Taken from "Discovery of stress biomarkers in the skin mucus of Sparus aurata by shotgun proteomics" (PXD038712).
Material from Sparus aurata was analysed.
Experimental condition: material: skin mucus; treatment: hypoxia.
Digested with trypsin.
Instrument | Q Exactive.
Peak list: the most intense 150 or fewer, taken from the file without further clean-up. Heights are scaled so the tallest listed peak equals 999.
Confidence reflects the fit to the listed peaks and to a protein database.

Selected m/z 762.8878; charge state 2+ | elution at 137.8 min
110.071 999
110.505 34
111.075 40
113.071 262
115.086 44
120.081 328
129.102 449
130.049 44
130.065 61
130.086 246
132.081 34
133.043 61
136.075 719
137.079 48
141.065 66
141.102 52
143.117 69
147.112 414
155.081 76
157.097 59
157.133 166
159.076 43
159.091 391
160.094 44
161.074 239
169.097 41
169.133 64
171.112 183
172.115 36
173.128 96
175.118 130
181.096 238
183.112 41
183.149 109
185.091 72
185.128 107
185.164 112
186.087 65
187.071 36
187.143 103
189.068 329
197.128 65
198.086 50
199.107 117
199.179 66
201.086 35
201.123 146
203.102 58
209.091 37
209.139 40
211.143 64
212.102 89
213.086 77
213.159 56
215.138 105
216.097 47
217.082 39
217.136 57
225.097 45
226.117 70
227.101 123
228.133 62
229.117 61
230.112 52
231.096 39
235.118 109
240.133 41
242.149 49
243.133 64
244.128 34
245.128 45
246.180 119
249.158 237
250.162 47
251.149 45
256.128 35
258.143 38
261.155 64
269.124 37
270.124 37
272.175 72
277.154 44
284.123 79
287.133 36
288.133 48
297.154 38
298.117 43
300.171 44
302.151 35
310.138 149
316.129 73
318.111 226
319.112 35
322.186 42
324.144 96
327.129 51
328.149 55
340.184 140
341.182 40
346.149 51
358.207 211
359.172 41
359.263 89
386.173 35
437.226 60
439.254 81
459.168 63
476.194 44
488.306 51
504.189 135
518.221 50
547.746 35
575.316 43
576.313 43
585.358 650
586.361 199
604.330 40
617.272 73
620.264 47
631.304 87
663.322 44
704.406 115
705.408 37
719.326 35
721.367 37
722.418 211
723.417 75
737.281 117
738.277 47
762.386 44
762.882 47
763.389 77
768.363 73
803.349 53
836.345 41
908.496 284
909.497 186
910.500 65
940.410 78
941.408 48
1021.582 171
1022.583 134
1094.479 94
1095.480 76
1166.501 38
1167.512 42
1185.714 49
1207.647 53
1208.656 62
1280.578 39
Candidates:
  GMEWLWHPEIVK: 99%
Modifications: none
Chemical formula: C73H105N17O17S
Calculated monoisotopic mass: 1523.7595 Da
Precursor mass error: +1.0 ppm
Bond coverage: 10 of 11
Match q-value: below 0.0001
Protein: Plakophilin 3a (PKP3, A0A671U3G5)
Neutral mass: 1523.761 Da
Interpreted peaks: 147.112 -> y(1), 246.180 -> y(2), 359.263 -> y(3), 488.306 -> y(4), 585.358 -> y(5), 722.418 -> y(6), 908.496 -> y(7), 1021.582 -> y(8), 1207.647 -> y(9), 604.330 -> y(9)^2, 189.068 -> b(2), 318.111 -> b(3), 504.189 -> b(4), 617.272 -> b(5), 803.349 -> b(6), 940.410 -> b(7), 1166.501 -> b(9), 129.102 -> y(1)-18, 130.086 -> y(1)-17, 704.406 -> y(6)-18, 161.074 -> a(2), 476.194 -> a(4), 762.882 -> precursor^2, 340.184 -> internal-PEI, 437.226 -> internal-LWH, 439.254 -> internal-PEIV, 110.071 -> imm H, 159.091 -> imm W, 111.075 -> imm H iso1, 160.094 -> imm W iso1, 319.112 -> b(3) iso1, 586.361 -> y(5) iso1, 705.408 -> y(6)-18 iso1, 723.417 -> y(6) iso1, 763.389 -> precursor^2 iso1, 909.497 -> y(7) iso1, 910.500 -> y(7) iso2, 941.408 -> b(7) iso1, 1022.583 -> y(8) iso1, 1167.512 -> b(9) iso1, 1208.656 -> y(9) iso1
Apparently also in the isolation window: YLPTEPGEYAIHVTC(cam)DEEDIEHSPFMAHIVPDNHASDPNK, charge 6, m/z 763.35; its peaks: 261.155 -> y(2), 277.154 -> b(2), 358.207 -> y(3), 631.304 -> y(6), 768.363 -> y(7), 1094.479 -> y(10)